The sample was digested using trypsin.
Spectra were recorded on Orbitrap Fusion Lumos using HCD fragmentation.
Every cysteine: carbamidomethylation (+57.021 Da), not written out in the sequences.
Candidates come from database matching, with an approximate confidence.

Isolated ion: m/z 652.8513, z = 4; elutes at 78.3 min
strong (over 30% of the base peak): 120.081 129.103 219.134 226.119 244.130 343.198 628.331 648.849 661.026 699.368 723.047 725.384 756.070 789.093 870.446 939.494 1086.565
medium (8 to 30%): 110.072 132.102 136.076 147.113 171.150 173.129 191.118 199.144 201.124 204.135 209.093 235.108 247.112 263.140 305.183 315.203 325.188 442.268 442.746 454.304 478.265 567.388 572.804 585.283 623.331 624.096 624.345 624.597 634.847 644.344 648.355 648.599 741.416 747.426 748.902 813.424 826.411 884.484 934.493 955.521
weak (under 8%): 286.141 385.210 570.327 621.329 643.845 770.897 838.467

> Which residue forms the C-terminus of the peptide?
Lysine (K).

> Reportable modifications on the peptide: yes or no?
No, none to report.

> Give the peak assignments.
110.072 imm H
129.103 y1-H2O
147.113 y1
171.150 internal VV-CO
199.144 internal VV
201.124 y4-NH3++
204.135 y2
226.119 b2-H2O
244.130 b2
286.141 internal VAD
305.183 y3
315.203 a3
325.188 b3-H2O
343.198 b3
385.210 internal VVAD
442.268 b4
442.746 y8++
478.265 y9++
570.327 y11++
621.329 b17+++
623.331 y17+++
624.096 y23++++
624.345 y23++++ iso1
624.597 y23++++ iso2
628.331 b6
634.847 y12++
648.355 y6
648.599 parent-NH3++++
648.849 parent-NH3++++ iso1
661.026 y18+++
699.368 y13++
723.047 y20+++
741.416 b7
747.426 y7
748.902 y14++
756.070 y21+++
770.897 b14++
789.093 y22+++
813.424 y15++
870.446 y16++
884.484 y8
934.493 y17++
955.521 y9

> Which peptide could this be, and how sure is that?
  DKVVADIKNEVEEAIAHVETLTGK: secure, 99%